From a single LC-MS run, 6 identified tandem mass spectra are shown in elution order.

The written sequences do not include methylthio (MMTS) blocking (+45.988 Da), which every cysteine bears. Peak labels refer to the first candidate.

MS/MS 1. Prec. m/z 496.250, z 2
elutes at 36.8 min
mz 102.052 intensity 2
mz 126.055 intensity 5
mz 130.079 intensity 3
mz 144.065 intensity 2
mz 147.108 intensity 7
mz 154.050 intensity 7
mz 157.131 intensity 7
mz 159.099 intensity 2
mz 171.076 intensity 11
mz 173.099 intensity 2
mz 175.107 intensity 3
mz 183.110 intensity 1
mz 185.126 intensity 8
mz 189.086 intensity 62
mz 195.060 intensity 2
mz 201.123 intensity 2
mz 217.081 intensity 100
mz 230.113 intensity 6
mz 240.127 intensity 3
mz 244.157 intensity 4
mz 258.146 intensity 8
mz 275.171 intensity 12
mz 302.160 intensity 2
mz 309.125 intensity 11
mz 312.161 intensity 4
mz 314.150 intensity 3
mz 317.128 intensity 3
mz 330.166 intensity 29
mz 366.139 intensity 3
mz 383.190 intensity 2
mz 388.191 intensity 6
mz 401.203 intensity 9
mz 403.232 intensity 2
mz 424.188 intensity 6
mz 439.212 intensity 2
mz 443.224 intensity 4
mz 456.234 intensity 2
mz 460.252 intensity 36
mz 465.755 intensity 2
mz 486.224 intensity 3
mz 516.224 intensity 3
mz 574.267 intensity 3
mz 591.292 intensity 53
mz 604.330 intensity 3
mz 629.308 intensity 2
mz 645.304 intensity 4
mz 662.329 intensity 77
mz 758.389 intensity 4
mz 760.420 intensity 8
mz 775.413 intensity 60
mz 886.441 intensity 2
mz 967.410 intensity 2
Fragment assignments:
275.17,y2 +QK
403.23,y3 +Q
460.25,y4 +G
591.29,y5 +M
662.33,y6 +A
775.41,y7 +L
217.08,b2 +SE
330.17,b3 +L
401.20,b4 +A
258.15,y2-NH3
443.22,y4-NH3
574.27,y5-NH3
645.30,y6-NH3
758.39,y7-NH3
886.44,y8-H2O
383.19,b4-H2O
189.09,a2
185.13,internal LA
317.13,internal MGQ
Rank 1: SELAMGQQK
Match confidence: firm
Could also be: nothing close
Monoisotopic mass: 990.4804 Da | Precursor neutral mass: 990.485 Da

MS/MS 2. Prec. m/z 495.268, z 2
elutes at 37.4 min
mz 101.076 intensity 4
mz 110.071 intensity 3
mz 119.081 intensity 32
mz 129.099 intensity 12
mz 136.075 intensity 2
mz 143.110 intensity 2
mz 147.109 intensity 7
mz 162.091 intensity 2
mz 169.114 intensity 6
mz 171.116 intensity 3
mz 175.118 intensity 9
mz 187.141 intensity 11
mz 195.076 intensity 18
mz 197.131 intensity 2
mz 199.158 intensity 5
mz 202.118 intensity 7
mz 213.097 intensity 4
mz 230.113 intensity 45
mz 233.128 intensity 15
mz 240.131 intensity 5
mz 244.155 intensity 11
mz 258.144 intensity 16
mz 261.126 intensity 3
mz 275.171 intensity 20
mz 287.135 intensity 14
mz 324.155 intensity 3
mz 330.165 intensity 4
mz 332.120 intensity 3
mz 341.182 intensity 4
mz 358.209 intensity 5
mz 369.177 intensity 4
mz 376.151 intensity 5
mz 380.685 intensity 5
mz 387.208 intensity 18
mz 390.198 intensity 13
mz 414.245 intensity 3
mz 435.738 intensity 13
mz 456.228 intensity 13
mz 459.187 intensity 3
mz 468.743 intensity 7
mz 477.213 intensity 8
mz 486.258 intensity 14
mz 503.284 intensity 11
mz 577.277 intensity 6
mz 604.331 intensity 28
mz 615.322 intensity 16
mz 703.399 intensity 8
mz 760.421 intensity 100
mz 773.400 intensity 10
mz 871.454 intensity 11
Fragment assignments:
275.17,y2 +QK
390.20,y3 +D
503.28,y4 +L
604.33,y5 +T
703.40,y6 +V
760.42,y7 +G
230.11,b2 +TQ
287.14,b3 +G
258.14,y2-NH3
871.45,y8-NH3
435.74,y8-H2O^2
369.18,b4-NH3
202.12,a2
486.26,precursor-H2O^2
330.17,internal TLD
Rank 1: TQGVTLDQK
Match confidence: firm
Could also be: nothing close
Monoisotopic mass: 988.5189 Da | Precursor neutral mass: 988.521 Da

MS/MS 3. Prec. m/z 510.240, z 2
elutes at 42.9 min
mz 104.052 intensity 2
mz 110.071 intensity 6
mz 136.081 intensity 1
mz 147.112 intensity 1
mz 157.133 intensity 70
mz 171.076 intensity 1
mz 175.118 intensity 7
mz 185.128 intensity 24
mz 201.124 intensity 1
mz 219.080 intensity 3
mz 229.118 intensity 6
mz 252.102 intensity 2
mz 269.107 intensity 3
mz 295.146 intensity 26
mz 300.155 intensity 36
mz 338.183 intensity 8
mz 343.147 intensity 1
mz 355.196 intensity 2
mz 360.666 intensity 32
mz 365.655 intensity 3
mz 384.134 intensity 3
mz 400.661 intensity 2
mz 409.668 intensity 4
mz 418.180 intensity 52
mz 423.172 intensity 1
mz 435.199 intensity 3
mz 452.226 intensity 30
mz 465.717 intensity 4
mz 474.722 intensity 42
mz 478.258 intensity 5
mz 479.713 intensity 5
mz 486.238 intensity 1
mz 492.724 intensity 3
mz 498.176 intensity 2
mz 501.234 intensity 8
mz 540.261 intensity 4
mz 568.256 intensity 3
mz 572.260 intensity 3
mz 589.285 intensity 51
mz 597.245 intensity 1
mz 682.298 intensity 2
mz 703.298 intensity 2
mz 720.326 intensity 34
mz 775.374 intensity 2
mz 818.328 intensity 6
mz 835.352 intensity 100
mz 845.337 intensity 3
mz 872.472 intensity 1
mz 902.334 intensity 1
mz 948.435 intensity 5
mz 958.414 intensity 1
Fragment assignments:
175.12,y1 +R
338.18,y2 +Y
452.23,y3 +N
589.29,y4 +H
295.15,y4^2
720.33,y5 +M
360.67,y5^2
835.35,y6 +D
418.18,y6^2
948.44,y7 +L
474.72,y7^2
185.13,b2 +AL
300.16,b3 +D
568.26,b5 +MH
682.30,b6 +N
435.20,y3-NH3
572.26,y4-NH3
703.30,y5-NH3
818.33,y6-NH3
409.67,y6-NH3^2
465.72,y7-H2O^2
157.13,a2
540.26,a5
501.23,precursor-H2O^2
201.12,internal LD-CO
229.12,internal LD
269.11,internal MH
384.13,internal DMH
498.18,internal DMHN
104.05,immonium M
110.07,immonium H
Rank 1: ALDMHNYR
Match confidence: good
Could also be: AIDMHNYR - speculative
Mass alone cannot separate the I and L versions.
Monoisotopic mass: 1018.4654 Da | Precursor neutral mass: 1018.465 Da

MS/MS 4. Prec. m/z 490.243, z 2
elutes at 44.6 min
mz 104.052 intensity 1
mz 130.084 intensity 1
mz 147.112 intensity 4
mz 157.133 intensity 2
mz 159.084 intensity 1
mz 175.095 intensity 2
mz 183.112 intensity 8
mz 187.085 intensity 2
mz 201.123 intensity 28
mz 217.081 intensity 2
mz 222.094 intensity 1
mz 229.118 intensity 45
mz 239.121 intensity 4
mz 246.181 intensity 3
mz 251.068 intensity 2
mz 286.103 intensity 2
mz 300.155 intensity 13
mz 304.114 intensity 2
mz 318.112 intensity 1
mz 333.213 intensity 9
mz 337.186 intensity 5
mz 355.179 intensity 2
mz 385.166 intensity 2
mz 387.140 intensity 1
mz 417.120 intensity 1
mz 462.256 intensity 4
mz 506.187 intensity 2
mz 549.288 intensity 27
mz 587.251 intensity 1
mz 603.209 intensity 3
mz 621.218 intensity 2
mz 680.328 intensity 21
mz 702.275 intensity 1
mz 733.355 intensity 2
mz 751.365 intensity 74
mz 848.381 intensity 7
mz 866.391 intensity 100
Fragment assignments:
147.11,y1 +K
246.18,y2 +V
333.21,y3 +S
462.26,y4 +E
549.29,y5 +S
680.33,y6 +M
751.37,y7 +A
866.39,y8 +D
229.12,b2 +ID
300.16,b3 +A
733.36,y7-H2O
848.38,y8-H2O
201.12,a2
217.08,internal SE
286.10,internal SES-H2O
304.11,internal SES
318.11,internal DAM
104.05,immonium M
Rank 1: IDAMSESVK
Match confidence: firm
Could also be: nothing close
Monoisotopic mass: 978.4692 Da | Precursor neutral mass: 978.471 Da

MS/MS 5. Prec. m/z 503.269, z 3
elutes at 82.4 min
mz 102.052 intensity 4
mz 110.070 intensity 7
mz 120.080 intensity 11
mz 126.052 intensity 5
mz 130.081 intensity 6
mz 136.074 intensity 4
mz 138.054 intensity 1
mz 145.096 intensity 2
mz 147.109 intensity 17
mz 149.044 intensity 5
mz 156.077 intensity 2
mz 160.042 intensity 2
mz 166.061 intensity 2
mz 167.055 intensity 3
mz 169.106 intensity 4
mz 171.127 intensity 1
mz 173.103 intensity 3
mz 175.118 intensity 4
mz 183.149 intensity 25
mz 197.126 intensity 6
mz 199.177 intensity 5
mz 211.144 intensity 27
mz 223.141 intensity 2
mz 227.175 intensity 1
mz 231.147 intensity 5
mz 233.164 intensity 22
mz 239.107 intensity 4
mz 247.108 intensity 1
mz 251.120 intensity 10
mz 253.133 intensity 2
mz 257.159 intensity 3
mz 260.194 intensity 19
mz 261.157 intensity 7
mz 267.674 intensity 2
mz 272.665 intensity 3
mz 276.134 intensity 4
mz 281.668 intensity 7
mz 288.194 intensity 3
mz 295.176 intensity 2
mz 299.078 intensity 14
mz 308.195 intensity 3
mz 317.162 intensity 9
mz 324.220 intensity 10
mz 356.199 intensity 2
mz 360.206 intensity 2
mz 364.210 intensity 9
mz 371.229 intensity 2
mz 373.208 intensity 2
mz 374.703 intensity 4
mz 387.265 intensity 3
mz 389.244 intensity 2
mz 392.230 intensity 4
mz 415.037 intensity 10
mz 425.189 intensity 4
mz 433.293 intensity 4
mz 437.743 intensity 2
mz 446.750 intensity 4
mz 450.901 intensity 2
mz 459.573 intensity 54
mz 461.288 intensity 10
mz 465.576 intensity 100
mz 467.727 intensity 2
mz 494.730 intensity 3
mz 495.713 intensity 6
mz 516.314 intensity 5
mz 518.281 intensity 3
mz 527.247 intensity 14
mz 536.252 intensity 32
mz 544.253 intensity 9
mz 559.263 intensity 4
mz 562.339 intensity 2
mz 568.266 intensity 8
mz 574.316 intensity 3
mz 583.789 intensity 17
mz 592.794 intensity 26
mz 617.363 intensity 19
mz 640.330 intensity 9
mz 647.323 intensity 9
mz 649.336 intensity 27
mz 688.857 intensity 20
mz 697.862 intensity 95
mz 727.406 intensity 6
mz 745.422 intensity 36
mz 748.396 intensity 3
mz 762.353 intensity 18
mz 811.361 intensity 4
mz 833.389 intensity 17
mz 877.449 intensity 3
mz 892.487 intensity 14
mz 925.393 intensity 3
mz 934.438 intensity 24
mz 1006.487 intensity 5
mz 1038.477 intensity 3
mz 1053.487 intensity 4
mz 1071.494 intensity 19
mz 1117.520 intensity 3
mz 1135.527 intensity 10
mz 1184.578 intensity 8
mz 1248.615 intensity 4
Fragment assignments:
260.19,y2 +LK
389.24,y3 +E
518.28,y4 +E
647.32,y5 +E
762.35,y6 +D
833.39,y7 +A
934.44,y8 +T
467.73,y8^2
1071.49,y9 +H
536.25,y9^2
1184.58,y10 +I
592.79,y10^2
649.34,y11^2 +I
697.86,y12^2 +P
465.58,y12^3
211.14,b2 +LP
1248.62,b11
371.23,y3-H2O
1053.49,y9-H2O
527.25,y9-H2O^2
583.79,y10-H2O^2
640.33,y11-H2O^2
688.86,y12-H2O^2
183.15,a2
227.18,internal II
461.29,internal PIIH
562.34,internal PIIHT
110.07,immonium H
Rank 1: LPIIHTADEEELK
Match confidence: good
Could also be: nothing close
Monoisotopic mass: 1506.7930 Da | Precursor neutral mass: 1506.785 Da

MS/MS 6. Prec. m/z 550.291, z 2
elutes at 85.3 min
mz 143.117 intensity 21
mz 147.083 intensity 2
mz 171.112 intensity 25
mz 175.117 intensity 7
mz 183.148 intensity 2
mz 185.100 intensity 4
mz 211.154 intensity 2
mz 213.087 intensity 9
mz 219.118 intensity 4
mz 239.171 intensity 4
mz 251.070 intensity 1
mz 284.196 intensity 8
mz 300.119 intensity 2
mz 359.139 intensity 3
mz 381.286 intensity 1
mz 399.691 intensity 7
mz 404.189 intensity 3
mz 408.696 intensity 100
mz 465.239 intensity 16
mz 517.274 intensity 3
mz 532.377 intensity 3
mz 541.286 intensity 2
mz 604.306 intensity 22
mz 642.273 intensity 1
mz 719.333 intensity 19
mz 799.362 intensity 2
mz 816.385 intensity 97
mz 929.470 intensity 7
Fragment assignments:
175.12,y1 +R
404.19,y3 +ND
517.27,y4 +L
604.31,y5 +S
719.33,y6 +D
816.39,y7 +P
408.70,y7^2
929.47,y8 +L
465.24,y8^2
171.11,b2 +GI
284.20,b3 +L
799.36,y7-NH3
399.69,y7-H2O^2
143.12,a2
541.29,precursor-H2O^2
213.09,internal PD
300.12,internal PDS
642.27,internal PDSLND
Rank 1: GILPDSLNDR
Match confidence: firm
Could also be: nothing close
Monoisotopic mass: 1098.5669 Da | Precursor neutral mass: 1098.567 Da

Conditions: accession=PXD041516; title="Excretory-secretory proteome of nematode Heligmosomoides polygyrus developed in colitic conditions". The sample was sourced from Heligmosomoides polygyrus bakeri. The study compares the excretory-secretory proteins of Heligmosomoides polygyrus bakeri fourth-stage larvae, males and females, that developed in mice with dextran sulphate sodium-induced colitis or in untreated control mice. Larvae were collected six days after infection, cultured by sex, and their secreted proteins identified by LC-MS/MS. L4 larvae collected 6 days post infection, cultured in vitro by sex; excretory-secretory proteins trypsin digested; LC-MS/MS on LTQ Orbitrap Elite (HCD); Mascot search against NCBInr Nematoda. Sample conditions: material: excretory-secretory products; time: L4 stage (6 days post infection). Proteolysis: trypsin. Instrument of acquisition: LTQ Orbitrap Elite.